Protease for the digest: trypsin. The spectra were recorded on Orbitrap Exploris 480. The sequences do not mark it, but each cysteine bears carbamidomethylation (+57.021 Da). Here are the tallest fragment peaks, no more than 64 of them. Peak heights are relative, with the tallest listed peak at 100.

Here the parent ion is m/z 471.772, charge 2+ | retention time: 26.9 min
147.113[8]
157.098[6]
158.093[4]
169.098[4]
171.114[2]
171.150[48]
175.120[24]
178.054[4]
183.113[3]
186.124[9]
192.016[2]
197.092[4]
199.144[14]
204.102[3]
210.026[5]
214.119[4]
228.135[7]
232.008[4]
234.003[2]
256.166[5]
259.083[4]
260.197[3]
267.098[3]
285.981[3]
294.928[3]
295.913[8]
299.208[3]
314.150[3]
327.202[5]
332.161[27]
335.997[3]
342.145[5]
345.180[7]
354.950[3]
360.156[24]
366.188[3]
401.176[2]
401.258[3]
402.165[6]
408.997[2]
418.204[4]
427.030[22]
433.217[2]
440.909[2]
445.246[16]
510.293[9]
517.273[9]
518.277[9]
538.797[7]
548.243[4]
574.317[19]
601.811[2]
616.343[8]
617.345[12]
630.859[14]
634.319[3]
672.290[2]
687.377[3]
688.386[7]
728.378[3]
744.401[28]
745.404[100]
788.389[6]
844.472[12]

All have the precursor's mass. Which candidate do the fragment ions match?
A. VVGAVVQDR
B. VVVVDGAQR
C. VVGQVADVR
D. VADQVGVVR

A
Compare the matched b and y ions: 9 for A, 3 for B, 5 for C and 2 for D.

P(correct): 99%
Annotated peaks: y1-NH3 = 158.093 | a2 = 171.150 | y1 = 175.120 | b2 = 199.144 | internal VGA = 228.135 | b3 = 256.166 | a4 = 299.208 | b4 = 327.202 | y3-NH3 = 401.176 | y3 = 418.204 | y4 = 517.273 | y5 = 616.343 | y6 = 687.377 | y7 = 744.401